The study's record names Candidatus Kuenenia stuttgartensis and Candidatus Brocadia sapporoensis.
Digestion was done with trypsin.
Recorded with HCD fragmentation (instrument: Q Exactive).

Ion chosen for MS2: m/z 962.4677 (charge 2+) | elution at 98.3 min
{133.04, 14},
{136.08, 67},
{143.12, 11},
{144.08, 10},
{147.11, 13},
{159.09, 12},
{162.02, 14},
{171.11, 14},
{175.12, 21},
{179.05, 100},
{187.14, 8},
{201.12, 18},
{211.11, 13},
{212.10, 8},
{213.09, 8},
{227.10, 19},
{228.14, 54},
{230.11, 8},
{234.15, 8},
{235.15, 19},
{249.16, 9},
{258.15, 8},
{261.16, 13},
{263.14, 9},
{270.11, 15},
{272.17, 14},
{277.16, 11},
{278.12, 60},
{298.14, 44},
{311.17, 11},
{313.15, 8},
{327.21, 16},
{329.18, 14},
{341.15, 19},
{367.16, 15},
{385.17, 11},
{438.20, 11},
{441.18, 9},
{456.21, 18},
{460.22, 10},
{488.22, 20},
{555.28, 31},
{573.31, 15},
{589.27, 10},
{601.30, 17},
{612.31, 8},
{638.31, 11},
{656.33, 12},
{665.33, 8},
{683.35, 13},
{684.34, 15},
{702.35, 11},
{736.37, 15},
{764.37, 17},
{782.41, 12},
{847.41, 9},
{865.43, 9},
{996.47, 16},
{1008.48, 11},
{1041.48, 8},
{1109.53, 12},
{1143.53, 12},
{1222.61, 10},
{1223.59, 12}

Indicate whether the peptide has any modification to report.
Yes. Modification(s): carbamidomethylation on C18.

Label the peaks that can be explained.
133.04  immonium C(cam)
136.08  immonium Y
179.05  y1+
211.11  b2-NH3+
212.10  int ASA-H2O
228.14  b2+
230.11  int ASA
258.15  int SAV
270.11  int PDG
278.12  y2+
298.14  int PEA
329.18  int ASAV
341.15  int PDGA
385.17  int PEAS
441.18  y3+
456.21  int PEASA
488.22  int PDGAF
555.28  int PEASAV
601.30  int PDGAFL
612.31  b6+
665.33  b7-H2O+
683.35  b7+
782.41  b8+
865.43  b9-H2O+
1041.48  y9+
1223.59  b13+

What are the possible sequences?
VQPEASAVTPDGAFLYVC[Carbamidomethyl], confident, 99%